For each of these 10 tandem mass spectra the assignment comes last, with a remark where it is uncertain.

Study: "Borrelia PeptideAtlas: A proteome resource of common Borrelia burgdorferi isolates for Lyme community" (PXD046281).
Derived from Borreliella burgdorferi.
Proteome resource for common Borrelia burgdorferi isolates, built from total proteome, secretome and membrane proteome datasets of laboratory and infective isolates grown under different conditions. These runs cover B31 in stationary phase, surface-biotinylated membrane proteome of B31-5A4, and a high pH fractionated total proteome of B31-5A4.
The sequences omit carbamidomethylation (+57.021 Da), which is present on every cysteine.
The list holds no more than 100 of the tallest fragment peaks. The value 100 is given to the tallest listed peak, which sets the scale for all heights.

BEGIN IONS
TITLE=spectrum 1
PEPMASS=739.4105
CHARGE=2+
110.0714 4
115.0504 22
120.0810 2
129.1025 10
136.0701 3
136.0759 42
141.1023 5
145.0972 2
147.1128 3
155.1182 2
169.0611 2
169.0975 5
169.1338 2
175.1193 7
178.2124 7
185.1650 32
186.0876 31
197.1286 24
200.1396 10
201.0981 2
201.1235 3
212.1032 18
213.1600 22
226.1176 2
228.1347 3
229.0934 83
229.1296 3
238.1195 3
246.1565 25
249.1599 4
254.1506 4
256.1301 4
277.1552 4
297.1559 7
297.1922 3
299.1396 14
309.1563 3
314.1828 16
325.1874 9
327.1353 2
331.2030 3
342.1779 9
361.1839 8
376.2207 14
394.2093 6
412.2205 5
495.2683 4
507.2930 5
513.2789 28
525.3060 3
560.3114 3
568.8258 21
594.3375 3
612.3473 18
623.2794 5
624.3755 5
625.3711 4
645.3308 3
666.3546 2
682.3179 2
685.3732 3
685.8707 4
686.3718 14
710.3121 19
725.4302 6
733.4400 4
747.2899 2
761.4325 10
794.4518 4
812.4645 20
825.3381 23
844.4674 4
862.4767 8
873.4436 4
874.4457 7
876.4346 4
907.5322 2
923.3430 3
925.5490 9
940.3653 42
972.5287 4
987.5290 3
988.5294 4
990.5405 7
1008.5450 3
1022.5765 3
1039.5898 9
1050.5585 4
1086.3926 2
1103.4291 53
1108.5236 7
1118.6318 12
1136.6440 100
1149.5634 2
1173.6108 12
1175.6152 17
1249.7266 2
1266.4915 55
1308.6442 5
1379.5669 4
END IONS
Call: (+42.01)-AN(+0.98)IPNISIVHTQK (90%)
Mods: acetylation on the N-terminus and deamidation on N2 | Theoretical neutral mass: 1476.7936 Da | Cleavages seen: 10 of 12
Identified fragments: 147.1128 [y1]; 376.2207 [y3]; 513.2789 [y4]; 612.3473 [y5]; 725.4302 [y6]; 812.4645 [y7]; 925.5490 [y8]; 1039.5898 [y9]; 1136.6440 [y10]; 568.8258 [y10^2]; 1249.7266 [y11]; 625.3711 [y11^2]; 666.3546 [b6]; 129.1025 [y1-18]; 495.2683 [y4-18]; 594.3375 [y5-18]; 794.4518 [y7-18]; 907.5322 [y8-18]; 1118.6318 [y10-18]; 560.3114 [y10-17^2]; 325.1874 [internal IPN]; 412.2205 [internal PNIS]; 525.3060 [internal PNISI]; 624.3755 [internal PNISIV]; 110.0714 [Imm-H]

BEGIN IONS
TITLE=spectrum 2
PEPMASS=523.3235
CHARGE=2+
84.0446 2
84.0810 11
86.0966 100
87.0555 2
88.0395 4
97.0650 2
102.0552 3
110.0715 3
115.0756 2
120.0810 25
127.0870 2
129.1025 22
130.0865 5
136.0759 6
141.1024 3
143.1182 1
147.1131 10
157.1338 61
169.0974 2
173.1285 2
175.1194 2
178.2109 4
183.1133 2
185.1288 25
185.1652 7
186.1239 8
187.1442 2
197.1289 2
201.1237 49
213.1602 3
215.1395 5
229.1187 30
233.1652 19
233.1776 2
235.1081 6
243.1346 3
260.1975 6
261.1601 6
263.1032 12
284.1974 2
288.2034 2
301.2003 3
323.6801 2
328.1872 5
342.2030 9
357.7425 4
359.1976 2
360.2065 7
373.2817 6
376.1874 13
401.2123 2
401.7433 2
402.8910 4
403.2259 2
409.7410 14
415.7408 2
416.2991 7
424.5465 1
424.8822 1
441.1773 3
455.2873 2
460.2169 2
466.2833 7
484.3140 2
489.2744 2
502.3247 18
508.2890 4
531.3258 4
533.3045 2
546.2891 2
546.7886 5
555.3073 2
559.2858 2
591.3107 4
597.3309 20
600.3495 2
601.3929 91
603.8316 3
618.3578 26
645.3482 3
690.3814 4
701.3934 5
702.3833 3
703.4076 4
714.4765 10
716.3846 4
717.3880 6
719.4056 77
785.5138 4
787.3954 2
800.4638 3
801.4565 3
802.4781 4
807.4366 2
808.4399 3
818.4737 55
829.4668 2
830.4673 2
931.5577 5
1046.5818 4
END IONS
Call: no confident match

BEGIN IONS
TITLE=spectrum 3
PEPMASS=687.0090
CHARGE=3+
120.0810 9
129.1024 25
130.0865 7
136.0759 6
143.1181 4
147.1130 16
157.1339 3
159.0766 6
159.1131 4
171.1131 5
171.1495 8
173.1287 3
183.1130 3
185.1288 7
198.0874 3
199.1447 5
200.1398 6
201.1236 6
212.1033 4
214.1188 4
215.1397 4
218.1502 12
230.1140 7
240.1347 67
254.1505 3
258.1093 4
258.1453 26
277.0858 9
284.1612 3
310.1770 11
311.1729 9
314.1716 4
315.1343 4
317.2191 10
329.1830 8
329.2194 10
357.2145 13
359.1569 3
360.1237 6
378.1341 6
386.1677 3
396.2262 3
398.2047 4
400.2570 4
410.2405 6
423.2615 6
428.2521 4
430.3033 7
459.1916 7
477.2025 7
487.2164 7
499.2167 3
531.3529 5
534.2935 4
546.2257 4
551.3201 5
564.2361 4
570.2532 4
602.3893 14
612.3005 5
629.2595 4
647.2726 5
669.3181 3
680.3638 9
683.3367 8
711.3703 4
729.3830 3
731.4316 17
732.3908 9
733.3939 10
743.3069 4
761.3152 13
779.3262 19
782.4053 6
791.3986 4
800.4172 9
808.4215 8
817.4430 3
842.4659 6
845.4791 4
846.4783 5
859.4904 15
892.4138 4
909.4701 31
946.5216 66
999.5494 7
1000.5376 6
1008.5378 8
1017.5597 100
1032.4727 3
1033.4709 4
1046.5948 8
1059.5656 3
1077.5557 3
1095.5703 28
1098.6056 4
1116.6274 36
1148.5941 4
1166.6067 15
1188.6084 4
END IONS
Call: M(+15.99)ETVSTNIASVTQEQIYK at M+1 (99%)
Mods: oxidation on M1 | Theoretical neutral mass: 2056.9987 Da | Cleavages seen: 15 of 17
Identified fragments: 147.1130 [y1]; 310.1770 [y2]; 423.2615 [y3]; 551.3201 [y4]; 680.3638 [y5]; 808.4215 [y6]; 909.4701 [y7]; 1008.5378 [y8]; 1095.5703 [y9]; 1166.6067 [y10]; 277.0858 [b2]; 378.1341 [b3]; 477.2025 [b4]; 564.2361 [b5]; 779.3262 [b7]; 892.4138 [b8]; 129.1024 [y1-18]; 130.0865 [y1-17]; 534.2935 [y4-17]; 1077.5557 [y9-18]; 1148.5941 [y10-18]; 782.4053 [y14-18^2]; 360.1237 [b3-18]; 459.1916 [b4-18]; 546.2257 [b5-18]; 647.2726 [b6-18]; 761.3152 [b7-18]; 1032.4727 [b10-18]; 240.1347 [internal ASV-18]; 258.1453 [internal ASV]; 311.1729 [internal TNI-18]; 329.1830 [internal TNI]; 359.1569 [internal TQE]; 386.1677 [internal QEQ]; 487.2164 [internal TQEQ]; 136.0759 [Imm-Y]; 1033.4709 [b10-18 13C]

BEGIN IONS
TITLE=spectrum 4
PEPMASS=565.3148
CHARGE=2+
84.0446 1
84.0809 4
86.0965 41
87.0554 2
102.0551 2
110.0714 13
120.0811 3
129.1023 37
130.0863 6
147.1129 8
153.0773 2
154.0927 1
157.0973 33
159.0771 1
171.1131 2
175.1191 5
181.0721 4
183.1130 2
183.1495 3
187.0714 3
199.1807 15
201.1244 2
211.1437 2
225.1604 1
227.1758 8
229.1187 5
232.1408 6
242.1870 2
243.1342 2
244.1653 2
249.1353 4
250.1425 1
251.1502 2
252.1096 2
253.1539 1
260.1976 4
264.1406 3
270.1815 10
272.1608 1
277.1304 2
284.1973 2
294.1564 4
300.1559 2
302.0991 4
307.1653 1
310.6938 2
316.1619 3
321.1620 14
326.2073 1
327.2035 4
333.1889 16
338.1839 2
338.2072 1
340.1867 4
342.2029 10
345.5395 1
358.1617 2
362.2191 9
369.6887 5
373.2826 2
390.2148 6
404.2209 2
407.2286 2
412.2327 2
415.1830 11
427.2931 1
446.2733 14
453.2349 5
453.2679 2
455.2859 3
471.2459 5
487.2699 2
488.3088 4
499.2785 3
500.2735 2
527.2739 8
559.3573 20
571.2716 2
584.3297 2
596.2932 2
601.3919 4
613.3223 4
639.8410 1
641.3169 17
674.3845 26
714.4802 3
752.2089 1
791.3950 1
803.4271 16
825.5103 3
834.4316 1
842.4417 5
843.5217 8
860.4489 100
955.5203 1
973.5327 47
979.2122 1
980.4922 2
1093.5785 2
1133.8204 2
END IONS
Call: (+42.01)-LLGEDLITGR at M+1 (90%)
Mods: acetylation on the N-terminus | Theoretical neutral mass: 1127.6186 Da | Cleavages seen: 9 of 9
Identified fragments: 175.1191 [y1]; 232.1408 [y2]; 333.1889 [y3]; 446.2733 [y4]; 559.3573 [y5]; 674.3845 [y6]; 803.4271 [y7]; 860.4489 [y8]; 973.5327 [y9]; 487.2699 [y9^2]; 326.2073 [b3]; 316.1619 [y3-17]; 842.4417 [y8-18]; 955.5203 [y9-18]; 159.0771 [internal TG]; 171.1131 [internal LG]; 187.0714 [internal GE]; 199.1807 [internal LI-28]; 201.1244 [internal DL-28]; 227.1758 [internal LI]; 229.1187 [internal DL]; 272.1608 [internal ITG]; 300.1559 [internal LGE]; 302.0991 [internal GED]; 342.2029 [internal DLI]; 358.1617 [internal EDL]; 415.1830 [internal LGED]; 471.2459 [internal EDLI]; 84.0446 [Imm-E-18]; 86.0965 [Imm-L/I]; 102.0551 [Imm-E]

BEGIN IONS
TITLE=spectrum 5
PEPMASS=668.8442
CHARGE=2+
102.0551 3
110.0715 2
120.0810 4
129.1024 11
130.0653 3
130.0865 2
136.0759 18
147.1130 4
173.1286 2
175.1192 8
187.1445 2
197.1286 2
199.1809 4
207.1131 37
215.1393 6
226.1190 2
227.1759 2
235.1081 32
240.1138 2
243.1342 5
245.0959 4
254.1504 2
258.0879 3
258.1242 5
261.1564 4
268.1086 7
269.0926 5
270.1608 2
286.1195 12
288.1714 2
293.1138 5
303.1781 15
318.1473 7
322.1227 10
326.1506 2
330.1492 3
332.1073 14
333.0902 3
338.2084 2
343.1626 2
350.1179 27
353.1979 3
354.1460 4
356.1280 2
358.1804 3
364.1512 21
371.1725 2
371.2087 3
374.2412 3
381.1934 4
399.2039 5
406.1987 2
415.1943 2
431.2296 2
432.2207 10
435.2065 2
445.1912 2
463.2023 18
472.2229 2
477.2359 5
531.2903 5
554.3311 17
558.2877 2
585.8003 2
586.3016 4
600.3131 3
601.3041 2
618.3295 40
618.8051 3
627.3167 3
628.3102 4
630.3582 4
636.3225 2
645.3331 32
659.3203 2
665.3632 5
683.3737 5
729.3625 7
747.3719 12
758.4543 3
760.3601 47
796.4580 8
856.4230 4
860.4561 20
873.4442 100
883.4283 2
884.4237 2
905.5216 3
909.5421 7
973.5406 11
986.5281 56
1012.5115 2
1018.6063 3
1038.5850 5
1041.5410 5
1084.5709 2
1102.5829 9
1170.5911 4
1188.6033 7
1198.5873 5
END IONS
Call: AYEILEPM(+15.99)LNK (99%)
Mods: oxidation on M8 | Theoretical neutral mass: 1335.6744 Da | Cleavages seen: 8 of 10
Identified fragments: 147.1130 [y1]; 261.1564 [y2]; 374.2412 [y3]; 618.3295 [y5]; 747.3719 [y6]; 860.4561 [y7]; 973.5406 [y8]; 1102.5829 [y9]; 235.1081 [b2]; 364.1512 [b3]; 477.2359 [b4]; 129.1024 [y1-18]; 130.0865 [y1-17]; 554.3311 [y5-64]; 601.3041 [y5-17]; 683.3737 [y6-64]; 729.3625 [y6-18]; 796.4580 [y7-64]; 909.5421 [y8-64]; 1038.5850 [y9-64]; 1084.5709 [y9-18]; 207.1131 [a2]; 358.1804 [internal PM(+15.99)L]; 406.1987 [internal YEI]; 472.2229 [internal PM(+15.99)LN]; 102.0551 [Imm-E]; 136.0759 [Imm-Y]

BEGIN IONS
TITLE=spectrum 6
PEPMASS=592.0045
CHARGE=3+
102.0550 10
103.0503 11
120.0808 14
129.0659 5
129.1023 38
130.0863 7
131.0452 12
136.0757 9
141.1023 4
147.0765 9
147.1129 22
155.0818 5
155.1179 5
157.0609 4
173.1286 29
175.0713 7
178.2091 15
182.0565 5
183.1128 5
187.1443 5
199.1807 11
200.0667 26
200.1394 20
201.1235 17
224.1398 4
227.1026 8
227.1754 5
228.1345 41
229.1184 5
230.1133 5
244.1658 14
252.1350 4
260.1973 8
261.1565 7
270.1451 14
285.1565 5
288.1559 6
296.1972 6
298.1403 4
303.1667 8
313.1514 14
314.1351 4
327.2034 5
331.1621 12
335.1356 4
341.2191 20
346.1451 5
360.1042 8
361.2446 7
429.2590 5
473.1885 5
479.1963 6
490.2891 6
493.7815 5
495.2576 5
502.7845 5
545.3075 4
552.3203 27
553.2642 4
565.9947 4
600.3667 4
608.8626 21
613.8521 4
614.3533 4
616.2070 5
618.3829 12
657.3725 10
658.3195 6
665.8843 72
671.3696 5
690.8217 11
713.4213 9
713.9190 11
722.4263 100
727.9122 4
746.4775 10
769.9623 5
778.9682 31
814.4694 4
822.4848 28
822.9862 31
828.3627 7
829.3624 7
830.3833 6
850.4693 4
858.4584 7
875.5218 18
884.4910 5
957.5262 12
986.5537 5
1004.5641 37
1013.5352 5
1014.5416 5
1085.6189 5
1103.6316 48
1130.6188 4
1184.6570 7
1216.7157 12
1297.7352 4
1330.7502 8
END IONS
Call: (+42.01)-SSLLNIVEEKKETLK at M+1 (99%)
Mods: acetylation on the N-terminus | Theoretical neutral mass: 1771.9931 Da | Cleavages seen: 14 of 14
Identified fragments: 147.1129 [y1]; 260.1973 [y2]; 361.2446 [y3]; 490.2891 [y4]; 618.3829 [y5]; 746.4775 [y6]; 875.5218 [y7]; 1004.5641 [y8]; 502.7845 [y8^2]; 1103.6316 [y9]; 552.3203 [y9^2]; 1216.7157 [y10]; 608.8626 [y10^2]; 1330.7502 [y11]; 665.8843 [y11^2]; 722.4263 [y12^2]; 778.9682 [y13^2]; 822.4848 [y14^2]; 129.1023 [y1-18]; 130.0863 [y1-17]; 600.3667 [y5-18]; 429.2590 [y7-18^2]; 986.5537 [y8-18]; 493.7815 [y8-18^2]; 1085.6189 [y9-18]; 657.3725 [y11-17^2]; 713.4213 [y12-18^2]; 713.9190 [y12-17^2]; 769.9623 [y13-18^2]; 102.0550 [a1]; 173.1286 [internal SL-28]; 183.1128 [internal SL-18]; 199.1807 [internal LL-28]; 200.1394 [internal LN-28]; 201.1235 [internal SL]; 227.1754 [internal LL]; 228.1345 [internal LN]; 229.1184 [internal VE]; 327.2034 [internal NIV]; 341.2191 [internal LLN]; 822.9862 [y14^2 13C]

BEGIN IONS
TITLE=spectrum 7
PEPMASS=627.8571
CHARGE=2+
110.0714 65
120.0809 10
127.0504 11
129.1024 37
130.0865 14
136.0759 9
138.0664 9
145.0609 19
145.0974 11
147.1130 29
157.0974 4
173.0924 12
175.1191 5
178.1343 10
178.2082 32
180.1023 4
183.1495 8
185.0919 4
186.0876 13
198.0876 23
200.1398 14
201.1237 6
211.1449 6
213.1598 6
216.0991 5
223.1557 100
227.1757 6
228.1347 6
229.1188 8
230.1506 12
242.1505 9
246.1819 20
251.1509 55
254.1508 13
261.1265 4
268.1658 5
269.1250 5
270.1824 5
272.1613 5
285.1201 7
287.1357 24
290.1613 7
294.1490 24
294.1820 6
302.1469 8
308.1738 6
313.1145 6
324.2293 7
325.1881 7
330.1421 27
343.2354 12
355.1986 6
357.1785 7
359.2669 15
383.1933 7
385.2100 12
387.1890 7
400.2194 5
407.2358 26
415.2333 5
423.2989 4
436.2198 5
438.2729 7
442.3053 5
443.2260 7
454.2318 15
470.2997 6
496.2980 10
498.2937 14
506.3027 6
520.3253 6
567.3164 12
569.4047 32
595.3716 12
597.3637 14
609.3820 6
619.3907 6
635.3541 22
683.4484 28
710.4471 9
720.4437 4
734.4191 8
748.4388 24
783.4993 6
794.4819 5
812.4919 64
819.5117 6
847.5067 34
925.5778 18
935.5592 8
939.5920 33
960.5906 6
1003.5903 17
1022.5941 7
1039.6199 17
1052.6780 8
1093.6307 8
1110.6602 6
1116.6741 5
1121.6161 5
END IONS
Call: (+42.01)-TANIENPIIVK at M+1 (85%) or (+42.01)-TAN(+0.98)IENPIIVK (5%)
Either deamidation, or the instrument picked a heavier isotope.
Mods: acetylation on the N-terminus | Theoretical neutral mass: 1252.7027 Da | Cleavages seen: 9 of 10
Identified fragments under the best match: 147.1130 [y1]; 246.1819 [y2]; 359.2669 [y3]; 569.4047 [y5]; 683.4484 [y6]; 812.4919 [y7]; 925.5778 [y8]; 1039.6199 [y9]; 1110.6602 [y10]; 129.1024 [y1-18]; 130.0865 [y1-17]; 794.4819 [y7-18]; 1022.5941 [y9-17]; 1093.6307 [y10-17]

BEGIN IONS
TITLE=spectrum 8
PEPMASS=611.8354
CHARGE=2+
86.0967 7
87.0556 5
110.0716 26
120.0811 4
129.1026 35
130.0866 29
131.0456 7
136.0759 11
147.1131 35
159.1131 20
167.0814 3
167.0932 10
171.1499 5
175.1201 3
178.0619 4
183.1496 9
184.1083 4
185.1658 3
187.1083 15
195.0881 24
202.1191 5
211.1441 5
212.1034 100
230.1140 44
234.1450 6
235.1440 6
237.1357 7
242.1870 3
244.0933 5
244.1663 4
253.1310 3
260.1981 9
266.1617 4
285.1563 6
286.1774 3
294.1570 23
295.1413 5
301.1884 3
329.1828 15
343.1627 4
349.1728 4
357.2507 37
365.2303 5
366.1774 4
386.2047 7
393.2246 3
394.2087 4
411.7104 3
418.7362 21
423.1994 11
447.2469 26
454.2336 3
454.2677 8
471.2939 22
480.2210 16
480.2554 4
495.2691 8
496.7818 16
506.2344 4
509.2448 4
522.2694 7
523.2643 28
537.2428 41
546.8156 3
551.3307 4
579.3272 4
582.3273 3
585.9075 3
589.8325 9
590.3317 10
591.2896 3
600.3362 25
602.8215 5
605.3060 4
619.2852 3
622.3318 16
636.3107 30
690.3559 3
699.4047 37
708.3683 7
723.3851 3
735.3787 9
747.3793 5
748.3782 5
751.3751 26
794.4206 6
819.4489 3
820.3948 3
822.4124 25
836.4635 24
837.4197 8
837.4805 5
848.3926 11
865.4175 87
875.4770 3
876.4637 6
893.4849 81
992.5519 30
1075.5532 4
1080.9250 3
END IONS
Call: (+42.01)-SVVGHVENPLK at M+2 (99%)
Mods: acetylation on the N-terminus | Theoretical neutral mass: 1219.6561 Da | Cleavages seen: 9 of 10
Identified fragments: 147.1131 [y1]; 260.1981 [y2]; 357.2507 [y3]; 471.2939 [y4]; 600.3362 [y5]; 699.4047 [y6]; 836.4635 [y7]; 418.7362 [y7^2]; 893.4849 [y8]; 447.2469 [y8^2]; 992.5519 [y9]; 496.7818 [y9^2]; 522.2694 [b5]; 129.1026 [y1-18]; 130.0866 [y1-17]; 242.1870 [y2-18]; 454.2677 [y4-17]; 582.3273 [y5-18]; 875.4770 [y8-18]; 876.4637 [y8-17]; 294.1570 [internal VGH]; 343.1627 [internal VEN]; 366.1774 [internal HVE]; 393.2246 [internal VVGH]; 423.1994 [internal GHVE]; 454.2336 [internal ENPL]; 480.2210 [internal HVEN]; 86.0967 [Imm-L/I]; 87.0556 [Imm-N]; 110.0716 [Imm-H]; 523.2643 [b5 13C]; 837.4805 [y7 13C]

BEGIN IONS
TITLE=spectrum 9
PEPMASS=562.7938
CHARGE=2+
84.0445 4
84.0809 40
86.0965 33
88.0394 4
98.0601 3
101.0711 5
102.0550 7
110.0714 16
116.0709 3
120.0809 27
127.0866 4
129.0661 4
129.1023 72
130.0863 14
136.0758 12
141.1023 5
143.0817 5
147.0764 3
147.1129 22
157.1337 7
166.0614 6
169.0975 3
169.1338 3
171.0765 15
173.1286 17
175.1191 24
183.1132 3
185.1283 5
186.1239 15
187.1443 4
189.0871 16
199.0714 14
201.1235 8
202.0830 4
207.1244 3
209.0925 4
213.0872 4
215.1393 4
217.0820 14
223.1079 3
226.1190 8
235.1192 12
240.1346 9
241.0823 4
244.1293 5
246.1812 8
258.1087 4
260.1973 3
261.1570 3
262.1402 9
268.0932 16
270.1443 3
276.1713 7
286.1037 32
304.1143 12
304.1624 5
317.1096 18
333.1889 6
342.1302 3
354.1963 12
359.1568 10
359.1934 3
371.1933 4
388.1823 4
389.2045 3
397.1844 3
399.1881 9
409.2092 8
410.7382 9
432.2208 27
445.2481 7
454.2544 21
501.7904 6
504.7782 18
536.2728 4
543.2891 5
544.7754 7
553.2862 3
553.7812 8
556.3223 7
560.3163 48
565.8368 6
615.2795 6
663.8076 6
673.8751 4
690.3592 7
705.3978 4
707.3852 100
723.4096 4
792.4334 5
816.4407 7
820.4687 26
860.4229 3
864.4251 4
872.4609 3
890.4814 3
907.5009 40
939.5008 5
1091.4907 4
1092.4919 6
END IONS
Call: N(+0.98)TSLFKQER at M+1 (99%)
Mods: deamidation on N1 | Theoretical neutral mass: 1122.5669 Da | Cleavages seen: 8 of 8
Identified fragments: 175.1191 [y1]; 304.1624 [y2]; 432.2208 [y3]; 560.3163 [y4]; 707.3852 [y5]; 354.1963 [y5^2]; 820.4687 [y6]; 410.7382 [y6^2]; 907.5009 [y7]; 454.2544 [y7^2]; 504.7782 [y8^2]; 217.0820 [b2]; 304.1143 [b3]; 543.2891 [y4-17]; 690.3592 [y5-17]; 890.4814 [y7-17]; 445.2481 [y7-18^2]; 199.0714 [b2-18]; 286.1037 [b3-18]; 399.1881 [b4-18]; 88.0394 [a1]; 189.0871 [a2]; 553.2862 [precursor-18^2]; 553.7812 [precursor-17^2]; 173.1286 [internal SL-28]; 183.1132 [internal SL-18]; 201.1235 [internal SL]; 258.1087 [internal QE]; 261.1570 [internal LF]; 276.1713 [internal FK]; 84.0445 [Imm-E-18]; 84.0809 [Imm-K-17]; 86.0965 [Imm-L/I]; 101.0711 [Imm-Q]; 102.0550 [Imm-E]; 120.0809 [Imm-F]

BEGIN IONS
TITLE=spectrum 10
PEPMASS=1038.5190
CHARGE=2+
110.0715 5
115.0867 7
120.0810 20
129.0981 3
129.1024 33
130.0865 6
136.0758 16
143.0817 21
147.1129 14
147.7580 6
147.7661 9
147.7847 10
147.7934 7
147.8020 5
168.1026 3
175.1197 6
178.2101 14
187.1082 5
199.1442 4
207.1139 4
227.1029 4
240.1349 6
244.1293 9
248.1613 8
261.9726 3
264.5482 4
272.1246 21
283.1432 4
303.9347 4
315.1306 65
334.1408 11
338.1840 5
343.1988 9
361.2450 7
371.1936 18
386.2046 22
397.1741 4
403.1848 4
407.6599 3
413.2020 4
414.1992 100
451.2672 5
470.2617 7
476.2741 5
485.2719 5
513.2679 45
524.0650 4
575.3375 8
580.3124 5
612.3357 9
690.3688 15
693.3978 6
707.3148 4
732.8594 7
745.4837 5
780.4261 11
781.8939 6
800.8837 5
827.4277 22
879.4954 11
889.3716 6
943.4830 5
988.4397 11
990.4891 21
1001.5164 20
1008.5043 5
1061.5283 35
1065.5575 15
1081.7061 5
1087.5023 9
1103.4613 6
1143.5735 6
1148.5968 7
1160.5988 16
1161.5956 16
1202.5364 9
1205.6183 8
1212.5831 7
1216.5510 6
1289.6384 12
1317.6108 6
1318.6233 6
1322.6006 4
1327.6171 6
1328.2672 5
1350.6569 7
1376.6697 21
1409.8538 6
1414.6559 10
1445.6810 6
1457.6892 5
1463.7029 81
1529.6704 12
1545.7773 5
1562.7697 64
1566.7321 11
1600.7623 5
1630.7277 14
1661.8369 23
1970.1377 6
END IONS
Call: (+42.01)-VGDVVVSSEVAYHDVDLTK at M+2 (90%)
Mods: acetylation on the N-terminus | Theoretical neutral mass: 2073.0266 Da | Cleavages seen: 15 of 18
Identified fragments: 147.1129 [y1]; 248.1613 [y2]; 361.2450 [y3]; 476.2741 [y4]; 575.3375 [y5]; 690.3688 [y6]; 827.4277 [y7]; 990.4891 [y8]; 1061.5283 [y9]; 1160.5988 [y10]; 1289.6384 [y11]; 1376.6697 [y12]; 1463.7029 [y13]; 1562.7697 [y14]; 781.8939 [y14^2]; 1661.8369 [y15]; 413.2020 [b4]; 129.1024 [y1-18]; 130.0865 [y1-17]; 1143.5735 [y10-17]; 1445.6810 [y13-18]; 272.1246 [internal GDV]; 371.1936 [internal GDVV]; 403.1848 [internal VSSE]; 110.0715 [Imm-H]; 136.0758 [Imm-Y]; 1161.5956 [y10 13C]